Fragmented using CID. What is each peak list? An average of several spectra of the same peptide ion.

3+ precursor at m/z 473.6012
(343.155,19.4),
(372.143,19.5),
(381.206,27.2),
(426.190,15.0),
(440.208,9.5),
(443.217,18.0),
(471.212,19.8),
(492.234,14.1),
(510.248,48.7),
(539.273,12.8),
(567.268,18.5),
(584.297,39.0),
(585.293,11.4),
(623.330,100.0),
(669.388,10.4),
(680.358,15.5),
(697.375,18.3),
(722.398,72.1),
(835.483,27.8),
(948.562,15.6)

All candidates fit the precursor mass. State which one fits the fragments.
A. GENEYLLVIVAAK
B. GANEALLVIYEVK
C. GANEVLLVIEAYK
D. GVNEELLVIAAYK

(C)
Matching the b and y ions to the spectrum gives 0 for A, 1 for B, 10 for C and 1 for D.

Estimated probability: 99%
Matched peaks: 343.155 NEV internal, 372.143 b4, 381.206 y3, 443.217 a5, 471.212 b5, 492.234 y4-H2O, 510.248 y4, 567.268 b6-NH3, 584.297 b6, 585.293 b6 13C, 623.330 y5, 669.388 a7, 680.358 b7-NH3, 697.375 b7, 722.398 y6, 835.483 y7, 948.562 y8